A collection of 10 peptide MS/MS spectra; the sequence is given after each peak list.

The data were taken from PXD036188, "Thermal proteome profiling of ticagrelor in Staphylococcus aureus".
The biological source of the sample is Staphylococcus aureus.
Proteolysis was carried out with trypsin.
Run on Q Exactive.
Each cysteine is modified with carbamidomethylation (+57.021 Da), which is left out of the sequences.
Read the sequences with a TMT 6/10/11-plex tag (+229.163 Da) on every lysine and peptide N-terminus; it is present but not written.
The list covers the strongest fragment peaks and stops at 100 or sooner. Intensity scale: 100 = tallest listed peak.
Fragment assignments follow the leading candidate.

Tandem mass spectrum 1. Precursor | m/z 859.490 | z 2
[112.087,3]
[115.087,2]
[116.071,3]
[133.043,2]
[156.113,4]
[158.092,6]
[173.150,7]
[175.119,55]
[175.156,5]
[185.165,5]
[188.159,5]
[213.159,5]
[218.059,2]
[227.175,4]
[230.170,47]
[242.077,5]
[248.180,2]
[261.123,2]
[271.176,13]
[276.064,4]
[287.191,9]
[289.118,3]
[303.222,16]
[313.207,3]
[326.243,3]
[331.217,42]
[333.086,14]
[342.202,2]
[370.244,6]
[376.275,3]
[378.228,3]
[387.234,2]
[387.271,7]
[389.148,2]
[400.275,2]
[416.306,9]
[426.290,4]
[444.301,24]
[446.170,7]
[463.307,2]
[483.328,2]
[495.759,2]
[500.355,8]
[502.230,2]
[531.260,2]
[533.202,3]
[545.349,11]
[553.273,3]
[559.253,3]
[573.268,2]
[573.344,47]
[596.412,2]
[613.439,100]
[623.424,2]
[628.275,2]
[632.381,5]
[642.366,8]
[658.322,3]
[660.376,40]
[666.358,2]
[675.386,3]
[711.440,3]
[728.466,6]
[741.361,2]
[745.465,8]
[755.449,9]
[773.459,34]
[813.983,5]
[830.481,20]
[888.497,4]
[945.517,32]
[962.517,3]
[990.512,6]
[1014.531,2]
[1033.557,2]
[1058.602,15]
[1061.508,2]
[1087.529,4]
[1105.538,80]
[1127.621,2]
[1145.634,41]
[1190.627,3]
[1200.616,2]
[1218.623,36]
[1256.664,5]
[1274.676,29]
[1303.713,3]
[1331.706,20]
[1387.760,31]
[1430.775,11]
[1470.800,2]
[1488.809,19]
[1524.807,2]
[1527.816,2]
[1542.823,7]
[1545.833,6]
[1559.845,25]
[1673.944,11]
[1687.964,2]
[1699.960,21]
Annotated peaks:
  175.119 y1 +R
  387.271 y3 +VI
  500.355 y4 +L
  613.439 y5 +L
  728.466 y6 +D
  888.497 y7 +C
  945.517 y8 +G
  1058.602 y9 +I
  1145.634 y10 +S
  1274.676 y11 +E
  1387.760 y12 +L
  331.217 b1 +T
  444.301 b2 +L
  573.344 b3 +E
  660.376 b4 +S
  773.459 b5 +I
  830.481 b6 +G
  990.512 b7 +C
  1105.538 b8 +D
  1218.623 b9 +L
  1331.706 b10 +L
  1430.775 b11 +V
  158.092 y1-17
  271.176 y2-17
  370.244 y3-17
  483.328 y4-17
  596.412 y5-17
  711.440 y6-17
  1127.621 y10-18
  1256.664 y11-18
  426.290 b2-18
  642.366 b4-18
  755.449 b5-18
  1087.529 b8-18
  1200.616 b9-18
  303.222 a1
  416.306 a2
  545.349 a3
  632.381 a4
  745.465 a5
  962.517 a7
  1190.627 a9
  1303.713 a10
  185.165 int(LV-28)
  213.159 int(LV)
  218.059 int(GC)
  227.175 int(LL)
  276.064 int(CD)
  326.243 int(LLV)
  333.086 int(GCD)
  342.202 int(DLL)
  389.148 int(CDL)
  446.170 int(IGCD)
  502.230 int(CDLL)
  112.087 imm(R-17)
  133.043 imm(C(cam))
  230.170 tag ion
ID: TLESIGCDLLVIR, probability 99%
Residues the ladder does not order: none

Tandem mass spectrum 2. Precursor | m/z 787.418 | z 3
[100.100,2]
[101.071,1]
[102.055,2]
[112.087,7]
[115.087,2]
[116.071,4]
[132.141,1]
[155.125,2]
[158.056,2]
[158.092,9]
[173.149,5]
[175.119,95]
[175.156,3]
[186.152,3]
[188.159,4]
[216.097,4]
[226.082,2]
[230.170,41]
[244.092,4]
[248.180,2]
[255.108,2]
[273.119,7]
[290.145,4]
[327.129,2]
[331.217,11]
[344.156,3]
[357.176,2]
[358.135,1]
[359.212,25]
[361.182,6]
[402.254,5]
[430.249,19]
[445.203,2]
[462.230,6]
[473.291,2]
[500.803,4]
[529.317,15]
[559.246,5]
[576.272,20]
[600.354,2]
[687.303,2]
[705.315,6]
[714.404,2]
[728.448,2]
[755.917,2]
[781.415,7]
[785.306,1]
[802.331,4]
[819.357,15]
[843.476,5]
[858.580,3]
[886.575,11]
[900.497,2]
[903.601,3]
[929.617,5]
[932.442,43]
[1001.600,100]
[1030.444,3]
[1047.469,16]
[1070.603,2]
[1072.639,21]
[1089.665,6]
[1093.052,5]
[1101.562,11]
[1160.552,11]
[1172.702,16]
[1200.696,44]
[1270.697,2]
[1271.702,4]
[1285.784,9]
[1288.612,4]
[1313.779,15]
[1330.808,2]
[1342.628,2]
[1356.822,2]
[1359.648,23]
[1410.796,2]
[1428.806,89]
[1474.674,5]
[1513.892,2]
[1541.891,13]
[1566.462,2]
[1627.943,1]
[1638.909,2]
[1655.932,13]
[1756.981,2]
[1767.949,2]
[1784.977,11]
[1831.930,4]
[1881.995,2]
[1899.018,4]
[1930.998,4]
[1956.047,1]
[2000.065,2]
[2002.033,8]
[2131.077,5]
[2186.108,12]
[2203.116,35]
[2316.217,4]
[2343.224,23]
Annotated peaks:
  175.119 y1 +R
  290.145 y2 +D
  361.182 y3 +A
  462.230 y4 +T
  576.272 y5 +N
  705.315 y6 +E
  819.357 y7 +N
  932.442 y8 +I
  1047.469 y9 +D
  1160.552 y10 +L
  1288.612 y11 +Q
  1359.648 y12 +A
  1474.674 y13 +D
  1831.930 y14 +K
  1930.998 y15 +V
  2002.033 y16 +A
  359.212 b1 +E
  430.249 b2 +A
  529.317 b3 +V
  886.575 b4 +K
  1001.600 b5 +D
  1072.639 b6 +A
  1200.696 b7 +Q
  1313.779 b8 +L
  1428.806 b9 +D
  1541.891 b10 +I
  1655.932 b11 +N
  1784.977 b12 +E
  1899.018 b13 +N
  2000.065 b14 +T
  158.092 y1-17
  273.119 y2-17
  344.156 y3-17
  445.203 y4-17
  559.246 y5-17
  687.303 y6-18
  802.331 y7-17
  1030.444 y9-17
  1342.628 y12-17
  1410.796 b9-18
  1638.909 b11-17
  1767.949 b12-17
  1881.995 b13-17
  331.217 a1
  402.254 a2
  858.580 a4
  1172.702 a7
  1285.784 a8
  1513.892 a10
  1627.943 a11
  1756.981 a12
  781.415 p-18(3+)
  216.097 int(NT)
  226.082 int(NE-18)
  244.092 int(NE)
  357.176 int(QLD)
  358.135 int(NEN)
  473.291 int(KD)
  101.071 imm(Q)
  102.055 imm(E)
  112.087 imm(R-17)
  230.170 tag ion
ID: EAVKDAQLDINENTADR, probability 99%
Residues the ladder does not order: none

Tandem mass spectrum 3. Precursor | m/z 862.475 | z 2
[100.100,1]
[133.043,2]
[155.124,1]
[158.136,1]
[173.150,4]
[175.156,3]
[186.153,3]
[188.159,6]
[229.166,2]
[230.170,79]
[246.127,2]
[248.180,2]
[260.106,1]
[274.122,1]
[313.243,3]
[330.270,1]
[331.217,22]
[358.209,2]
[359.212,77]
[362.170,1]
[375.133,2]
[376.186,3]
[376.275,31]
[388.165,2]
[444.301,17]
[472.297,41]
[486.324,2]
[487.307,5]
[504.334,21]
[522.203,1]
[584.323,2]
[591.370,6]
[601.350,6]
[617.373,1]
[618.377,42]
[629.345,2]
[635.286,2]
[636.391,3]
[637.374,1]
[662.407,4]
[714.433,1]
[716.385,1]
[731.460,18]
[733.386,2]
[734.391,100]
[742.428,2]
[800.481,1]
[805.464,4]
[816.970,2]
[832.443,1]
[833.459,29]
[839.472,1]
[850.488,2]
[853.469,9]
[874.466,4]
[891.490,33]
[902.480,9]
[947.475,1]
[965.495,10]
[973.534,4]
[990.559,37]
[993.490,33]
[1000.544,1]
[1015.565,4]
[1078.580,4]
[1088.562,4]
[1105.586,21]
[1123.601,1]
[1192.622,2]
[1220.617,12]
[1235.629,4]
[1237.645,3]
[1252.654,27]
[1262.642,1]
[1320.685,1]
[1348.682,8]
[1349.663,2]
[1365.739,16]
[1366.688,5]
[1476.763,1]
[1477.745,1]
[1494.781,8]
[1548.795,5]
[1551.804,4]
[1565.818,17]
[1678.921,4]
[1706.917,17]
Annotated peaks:
  376.275 y1 +K
  504.334 y2 +Q
  618.377 y3 +N
  731.460 y4 +I
  891.490 y5 +C
  990.559 y6 +V
  1105.586 y7 +D
  1252.654 y8 +F
  1365.739 y9 +I
  359.212 b1 +E
  472.297 b2 +I
  734.391 b4 +FD
  833.459 b5 +V
  993.490 b6 +C
  1220.617 b8 +IN
  1348.682 b9 +Q
  486.324 y2-18
  487.307 y2-17
  714.433 y4-17
  874.466 y5-17
  973.534 y6-17
  1235.629 y8-17
  601.350 b3-18
  716.385 b4-18
  1088.562 b7-18
  331.217 a1
  444.301 a2
  591.370 a3
  805.464 a5
  965.495 a6
  1192.622 a8
  1320.685 a9
  853.469 p-18(2+)
  246.127 int(CI-28)
  260.106 int(VC)
  274.122 int(CI)
  362.170 int(FDV)
  375.133 int(DVC)
  376.186 int(IFD)
  388.165 int(CIN)
  522.203 int(FDVC)
  133.043 imm(C(cam))
  230.170 tag ion
ID: EIFDVCINQK, probability 99%
Residues the ladder does not order: none

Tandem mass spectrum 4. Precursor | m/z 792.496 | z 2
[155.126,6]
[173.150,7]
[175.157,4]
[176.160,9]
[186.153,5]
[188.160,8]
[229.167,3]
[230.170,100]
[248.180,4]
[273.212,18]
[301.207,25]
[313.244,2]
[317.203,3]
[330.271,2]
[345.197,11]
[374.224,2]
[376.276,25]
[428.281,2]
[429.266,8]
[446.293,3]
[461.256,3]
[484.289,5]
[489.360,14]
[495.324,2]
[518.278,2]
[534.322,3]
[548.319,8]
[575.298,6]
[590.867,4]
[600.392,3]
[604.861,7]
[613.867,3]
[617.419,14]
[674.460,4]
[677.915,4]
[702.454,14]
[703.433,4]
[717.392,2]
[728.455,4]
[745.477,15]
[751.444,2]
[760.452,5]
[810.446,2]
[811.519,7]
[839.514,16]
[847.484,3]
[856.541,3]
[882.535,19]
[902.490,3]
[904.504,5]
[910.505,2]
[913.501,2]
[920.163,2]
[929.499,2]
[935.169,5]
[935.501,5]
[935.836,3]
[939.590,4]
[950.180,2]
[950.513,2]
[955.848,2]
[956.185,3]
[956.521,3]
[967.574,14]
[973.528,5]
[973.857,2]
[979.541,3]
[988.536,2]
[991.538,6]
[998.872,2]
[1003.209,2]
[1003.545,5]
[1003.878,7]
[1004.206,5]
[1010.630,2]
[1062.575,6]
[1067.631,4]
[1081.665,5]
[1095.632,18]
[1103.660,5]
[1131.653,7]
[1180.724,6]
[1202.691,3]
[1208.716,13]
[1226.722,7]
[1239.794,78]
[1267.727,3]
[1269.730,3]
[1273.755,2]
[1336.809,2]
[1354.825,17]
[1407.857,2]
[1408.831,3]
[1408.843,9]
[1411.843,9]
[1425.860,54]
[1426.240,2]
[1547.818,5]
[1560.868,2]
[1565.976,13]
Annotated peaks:
  376.276 y1 +K
  489.360 y2 +L
  617.419 y3 +Q
  745.477 y4 +Q
  882.535 y5 +H
  1239.794 y6 +K
  345.197 b1 +D
  702.454 b2 +K
  839.514 b3 +H
  967.574 b4 +Q
  484.289 b4(2+)
  1095.632 b5 +Q
  548.319 b5(2+)
  1208.716 b6 +L
  604.861 b6(2+)
  600.392 y3-17
  728.455 y4-17
  317.203 a1
  674.460 a2
  811.519 a3
  1067.631 a5
  1180.724 a6
  751.444 int(KHQQ)
  230.170 tag ion
ID: DKHQQLK, probability 99%
Residues the ladder does not order: none

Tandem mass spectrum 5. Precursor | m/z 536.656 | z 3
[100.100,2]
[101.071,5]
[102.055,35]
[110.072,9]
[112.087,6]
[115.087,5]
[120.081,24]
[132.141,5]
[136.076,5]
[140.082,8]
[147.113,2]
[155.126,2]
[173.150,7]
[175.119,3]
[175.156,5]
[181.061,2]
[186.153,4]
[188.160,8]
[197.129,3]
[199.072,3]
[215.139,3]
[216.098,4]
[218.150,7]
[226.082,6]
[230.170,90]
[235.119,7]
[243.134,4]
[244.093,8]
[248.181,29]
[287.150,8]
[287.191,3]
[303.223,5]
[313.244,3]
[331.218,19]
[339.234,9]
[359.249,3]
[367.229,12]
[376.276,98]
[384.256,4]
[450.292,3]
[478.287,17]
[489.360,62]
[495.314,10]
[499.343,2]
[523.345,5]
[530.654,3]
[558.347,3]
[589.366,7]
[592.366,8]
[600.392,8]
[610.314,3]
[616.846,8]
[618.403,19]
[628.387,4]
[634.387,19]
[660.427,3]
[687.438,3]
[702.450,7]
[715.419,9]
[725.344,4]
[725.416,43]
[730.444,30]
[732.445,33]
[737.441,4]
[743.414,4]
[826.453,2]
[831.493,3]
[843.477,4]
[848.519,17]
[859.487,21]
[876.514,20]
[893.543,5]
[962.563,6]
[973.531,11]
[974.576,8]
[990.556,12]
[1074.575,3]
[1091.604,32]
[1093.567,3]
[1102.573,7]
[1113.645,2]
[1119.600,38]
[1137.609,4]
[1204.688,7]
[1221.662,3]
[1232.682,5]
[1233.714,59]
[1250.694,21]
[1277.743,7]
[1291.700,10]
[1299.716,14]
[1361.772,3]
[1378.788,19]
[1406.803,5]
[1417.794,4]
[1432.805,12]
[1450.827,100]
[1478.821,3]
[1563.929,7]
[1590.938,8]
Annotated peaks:
  376.276 y1 +K
  489.360 y2 +L
  618.403 y3 +E
  732.445 y4 +N
  974.576 y6 +LE
  1277.743 y8 +FR
  331.218 b1 +T
  478.287 b2 +F
  634.387 b3 +R
  876.514 b5 +LE
  990.556 b6 +N
  1119.600 b7 +E
  1232.682 b8 +L
  616.846 b8(2+)
  359.249 y1-17
  600.392 y3-18
  715.419 y4-17
  843.477 y5-18
  1113.645 y7-17
  730.444 b4-17
  859.487 b5-17
  973.531 b6-17
  1102.573 b7-17
  303.223 a1
  450.292 a2
  848.519 a5
  962.563 a6
  1091.604 a7
  1204.688 a8
  530.654 p-18(3+)
  102.055 imm(E)
  112.087 imm(R-17)
  120.081 imm(F)
  230.170 tag ion
ID: TFRLENELK, probability 99%
Residues the ladder does not order: L4-E5

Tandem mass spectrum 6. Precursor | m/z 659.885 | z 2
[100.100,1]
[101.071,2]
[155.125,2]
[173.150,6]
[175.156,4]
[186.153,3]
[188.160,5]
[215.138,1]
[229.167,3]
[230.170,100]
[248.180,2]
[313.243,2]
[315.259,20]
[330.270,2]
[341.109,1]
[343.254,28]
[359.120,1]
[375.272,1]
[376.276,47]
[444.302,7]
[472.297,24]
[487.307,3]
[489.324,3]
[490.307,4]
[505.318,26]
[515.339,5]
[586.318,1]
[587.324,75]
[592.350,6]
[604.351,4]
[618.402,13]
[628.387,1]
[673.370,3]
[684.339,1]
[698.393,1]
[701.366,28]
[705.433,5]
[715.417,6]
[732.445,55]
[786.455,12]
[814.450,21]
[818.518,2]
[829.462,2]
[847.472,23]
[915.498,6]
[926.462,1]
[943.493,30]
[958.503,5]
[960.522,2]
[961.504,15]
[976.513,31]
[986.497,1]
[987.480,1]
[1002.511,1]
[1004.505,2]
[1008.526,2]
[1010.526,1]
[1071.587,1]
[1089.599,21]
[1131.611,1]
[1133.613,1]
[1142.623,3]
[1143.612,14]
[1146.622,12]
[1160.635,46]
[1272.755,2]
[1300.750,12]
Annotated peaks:
  376.276 y1 +K
  505.318 y2 +E
  618.402 y3 +L
  732.445 y4 +N
  847.472 y5 +D
  976.513 y6 +E
  343.254 b1 +L
  472.297 b2 +E
  587.324 b3 +D
  701.366 b4 +N
  814.450 b5 +L
  943.493 b6 +E
  487.307 y2-18
  715.417 y4-17
  829.462 y5-18
  958.503 y6-18
  684.339 b4-17
  926.462 b6-17
  315.259 a1
  444.302 a2
  673.370 a4
  786.455 a5
  915.498 a6
  341.109 int(EDN-18)
  359.120 int(EDN)
  230.170 tag ion
ID: LEDNLEK, probability 99%
Residues the ladder does not order: none

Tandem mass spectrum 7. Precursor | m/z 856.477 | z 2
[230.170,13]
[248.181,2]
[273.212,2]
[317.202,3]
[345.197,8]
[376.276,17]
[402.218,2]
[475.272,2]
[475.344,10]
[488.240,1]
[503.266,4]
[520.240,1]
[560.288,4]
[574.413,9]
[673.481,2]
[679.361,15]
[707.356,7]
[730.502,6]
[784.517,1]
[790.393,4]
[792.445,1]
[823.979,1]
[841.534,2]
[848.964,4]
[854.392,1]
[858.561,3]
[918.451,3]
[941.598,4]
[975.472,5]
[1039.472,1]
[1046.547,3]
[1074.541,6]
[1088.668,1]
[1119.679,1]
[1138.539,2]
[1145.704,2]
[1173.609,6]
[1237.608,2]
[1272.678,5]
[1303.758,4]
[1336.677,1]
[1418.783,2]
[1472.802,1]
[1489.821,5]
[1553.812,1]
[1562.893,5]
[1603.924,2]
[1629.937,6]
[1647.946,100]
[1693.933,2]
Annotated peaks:
  376.276 y1 +K
  475.344 y2 +V
  574.413 y3 +V
  673.481 y4 +V
  730.502 y5 +G
  858.561 y6 +Q
  345.197 b1 +D
  402.218 b2 +G
  503.266 b3 +T
  560.288 b4 +G
  707.356 b5 +F
  854.392 b6 +M[Oxidation]
  1039.472 b8 +QG
  1138.539 b9 +V
  1237.608 b10 +V
  1336.677 b11 +V
  841.534 y6-17
  941.598 y7-64
  1088.668 y8-64
  1303.758 y11-64
  790.393 b6-64
  918.451 b7-64
  975.472 b8-64
  1074.541 b9-64
  1173.609 b10-64
  1272.678 b11-64
  317.202 a1
  475.272 a3
  679.361 a5
  230.170 tag ion
ID: DGTGFM[Oxidation]QGVVVK, probability 99%
Residues the ladder does not order: none

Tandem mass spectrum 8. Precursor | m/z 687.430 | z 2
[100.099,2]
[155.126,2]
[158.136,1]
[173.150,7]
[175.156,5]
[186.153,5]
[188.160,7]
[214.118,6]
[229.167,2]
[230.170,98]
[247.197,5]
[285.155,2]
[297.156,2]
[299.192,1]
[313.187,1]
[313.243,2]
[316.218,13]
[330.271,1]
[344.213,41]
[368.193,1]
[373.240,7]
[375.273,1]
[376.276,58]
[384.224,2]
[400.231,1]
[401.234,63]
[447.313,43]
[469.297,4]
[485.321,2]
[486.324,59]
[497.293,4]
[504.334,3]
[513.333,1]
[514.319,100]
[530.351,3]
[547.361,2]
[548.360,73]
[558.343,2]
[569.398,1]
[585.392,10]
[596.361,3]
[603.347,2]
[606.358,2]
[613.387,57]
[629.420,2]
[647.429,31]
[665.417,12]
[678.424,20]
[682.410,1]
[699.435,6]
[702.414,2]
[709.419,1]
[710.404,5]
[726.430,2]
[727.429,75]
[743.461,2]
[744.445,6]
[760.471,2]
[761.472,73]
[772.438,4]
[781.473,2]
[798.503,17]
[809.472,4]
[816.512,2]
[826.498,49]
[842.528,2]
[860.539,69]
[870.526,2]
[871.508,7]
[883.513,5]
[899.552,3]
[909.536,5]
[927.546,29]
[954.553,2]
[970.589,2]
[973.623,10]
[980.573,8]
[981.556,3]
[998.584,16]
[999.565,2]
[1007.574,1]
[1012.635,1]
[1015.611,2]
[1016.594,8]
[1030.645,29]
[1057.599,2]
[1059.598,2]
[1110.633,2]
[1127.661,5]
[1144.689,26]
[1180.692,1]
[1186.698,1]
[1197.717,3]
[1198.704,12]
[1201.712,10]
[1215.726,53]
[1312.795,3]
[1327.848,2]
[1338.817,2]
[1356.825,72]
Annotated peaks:
  376.276 y1 +K
  447.313 y2 +A
  548.360 y3 +T
  647.429 y4 +V
  761.472 y5 +N
  860.539 y6 +V
  973.623 y7 +I
  1030.645 y8 +G
  344.213 b1 +N
  401.234 b2 +G
  514.319 b3 +I
  613.387 b4 +V
  727.429 b5 +N
  826.498 b6 +V
  927.546 b7 +T
  998.584 b8 +A
  530.351 y3-18
  629.420 y4-18
  743.461 y5-18
  744.445 y5-17
  842.528 y6-18
  1012.635 y8-18
  497.293 b3-17
  596.361 b4-17
  709.419 b5-18
  710.404 b5-17
  809.472 b6-17
  909.536 b7-18
  980.573 b8-18
  981.556 b8-17
  316.218 a1
  373.240 a2
  486.324 a3
  585.392 a4
  699.435 a5
  798.503 a6
  899.552 a7
  970.589 a8
  678.424 p-18(2+)
  214.118 int(VN)
  313.187 int(VNV)
  384.224 int(GIVN)
  230.170 tag ion
ID: NGIVNVTAK, probability 99%
Residues the ladder does not order: none

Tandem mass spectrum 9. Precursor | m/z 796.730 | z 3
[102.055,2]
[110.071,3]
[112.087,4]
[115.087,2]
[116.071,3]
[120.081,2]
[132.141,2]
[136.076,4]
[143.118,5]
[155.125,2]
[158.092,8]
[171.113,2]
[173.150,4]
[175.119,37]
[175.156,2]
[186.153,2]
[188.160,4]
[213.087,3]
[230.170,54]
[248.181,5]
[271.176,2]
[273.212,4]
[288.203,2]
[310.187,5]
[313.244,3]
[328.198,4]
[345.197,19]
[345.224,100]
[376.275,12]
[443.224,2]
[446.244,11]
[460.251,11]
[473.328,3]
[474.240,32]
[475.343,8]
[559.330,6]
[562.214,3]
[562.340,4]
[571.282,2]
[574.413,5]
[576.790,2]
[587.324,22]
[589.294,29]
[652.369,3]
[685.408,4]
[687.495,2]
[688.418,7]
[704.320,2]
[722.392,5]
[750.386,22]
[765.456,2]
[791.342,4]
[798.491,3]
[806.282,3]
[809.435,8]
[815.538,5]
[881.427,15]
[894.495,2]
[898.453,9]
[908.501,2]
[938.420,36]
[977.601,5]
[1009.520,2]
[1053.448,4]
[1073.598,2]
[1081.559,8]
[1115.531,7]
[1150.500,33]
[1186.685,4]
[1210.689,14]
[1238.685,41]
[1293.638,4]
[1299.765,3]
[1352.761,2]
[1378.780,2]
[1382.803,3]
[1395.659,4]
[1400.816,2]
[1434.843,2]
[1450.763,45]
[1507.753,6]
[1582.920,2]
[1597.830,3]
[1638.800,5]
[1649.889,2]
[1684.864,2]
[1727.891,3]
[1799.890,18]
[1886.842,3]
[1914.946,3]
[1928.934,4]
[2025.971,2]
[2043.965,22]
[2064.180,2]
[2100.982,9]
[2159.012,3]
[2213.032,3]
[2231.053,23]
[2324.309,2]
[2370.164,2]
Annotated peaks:
  175.119 y1 +R
  288.203 y2 +I
  345.224 y3 +G
  460.251 y4 +D
  589.294 y5 +E
  704.320 y6 +D
  938.420 y8 +FS
  1053.448 y9 +D
  1150.500 y10 +P
  1507.753 y11 +K
  1638.800 y12 +M
  1914.946 y14 +IY
  345.197 b1 +D
  474.240 b2 +E
  587.324 b3 +I
  750.386 b4 +Y
  881.427 b5 +M
  1238.685 b6 +K
  1450.763 b8 +PD
  1597.830 b9 +F
  1684.864 b10 +S
  1799.890 b11 +D
  1928.934 b12 +E
  2043.965 b13 +D
  2100.982 b14 +G
  158.092 y1-17
  271.176 y2-17
  328.198 y3-17
  443.224 y4-17
  571.282 y5-18
  446.244 a2
  559.330 a3
  722.392 a4
  1210.689 a6
  143.118 int(GI-28)
  171.113 int(GI)
  213.087 int(PD)
  562.214 int(PDFSD)
  652.369 int(YMK)
  765.456 int(IYMK)
  102.055 imm(E)
  112.087 imm(R-17)
  120.081 imm(F)
  136.076 imm(Y)
  230.170 tag ion
ID: DEIYMKPDFSDEDGIR, probability 99%
Residues the ladder does not order: none

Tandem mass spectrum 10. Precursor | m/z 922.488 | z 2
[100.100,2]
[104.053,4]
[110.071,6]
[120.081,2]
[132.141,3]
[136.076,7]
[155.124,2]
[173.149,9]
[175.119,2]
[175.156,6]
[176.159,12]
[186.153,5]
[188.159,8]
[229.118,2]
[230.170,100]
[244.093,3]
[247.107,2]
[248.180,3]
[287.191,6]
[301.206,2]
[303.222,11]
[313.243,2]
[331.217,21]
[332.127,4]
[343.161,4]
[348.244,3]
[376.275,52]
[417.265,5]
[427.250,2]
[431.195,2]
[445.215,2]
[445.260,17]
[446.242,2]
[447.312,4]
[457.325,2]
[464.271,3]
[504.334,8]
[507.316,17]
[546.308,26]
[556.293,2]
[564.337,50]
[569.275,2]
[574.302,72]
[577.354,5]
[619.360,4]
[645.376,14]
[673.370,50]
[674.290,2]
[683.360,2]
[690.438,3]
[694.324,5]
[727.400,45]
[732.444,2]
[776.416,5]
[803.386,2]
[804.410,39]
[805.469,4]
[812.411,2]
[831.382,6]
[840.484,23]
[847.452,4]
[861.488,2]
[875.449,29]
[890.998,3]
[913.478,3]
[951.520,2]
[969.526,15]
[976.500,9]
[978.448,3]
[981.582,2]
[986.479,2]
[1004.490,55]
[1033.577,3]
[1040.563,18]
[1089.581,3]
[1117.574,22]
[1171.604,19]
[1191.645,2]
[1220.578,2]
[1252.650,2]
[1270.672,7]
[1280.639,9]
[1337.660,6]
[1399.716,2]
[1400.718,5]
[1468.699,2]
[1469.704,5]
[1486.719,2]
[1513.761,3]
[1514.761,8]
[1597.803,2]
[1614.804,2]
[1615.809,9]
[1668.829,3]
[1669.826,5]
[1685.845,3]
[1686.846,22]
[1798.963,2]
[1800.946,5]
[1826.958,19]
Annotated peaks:
  376.275 y1 +K
  507.316 y2 +M
  564.337 y3 +G
  727.400 y4 +Y
  840.484 y5 +I
  969.526 y6 +E
  1040.563 y7 +A
  1171.604 y8 +M
  1270.672 y9 +V
  1399.716 y10 +E
  1513.761 y11 +N
  331.217 b1 +T
  445.260 b2 +N
  574.302 b3 +E
  673.370 b4 +V
  804.410 b5 +M
  875.449 b6 +A
  1004.490 b7 +E
  1117.574 b8 +I
  1280.639 b9 +Y
  1337.660 b10 +G
  1468.699 b11 +M
  951.520 y6-18
  1252.650 y9-18
  427.250 b2-18
  556.293 b3-18
  986.479 b7-18
  303.222 a1
  417.265 a2
  546.308 a3
  645.376 a4
  776.416 a5
  847.452 a6
  976.500 a7
  1089.581 a8
  913.478 p-18(2+)
  229.118 int(EV)
  244.093 int(NE)
  332.127 int(MAE)
  343.161 int(NEV)
  431.195 int(EVMA)
  104.053 imm(M)
  136.076 imm(Y)
  230.170 tag ion
ID: TNEVMAEIYGMK, probability 99%
Residues the ladder does not order: none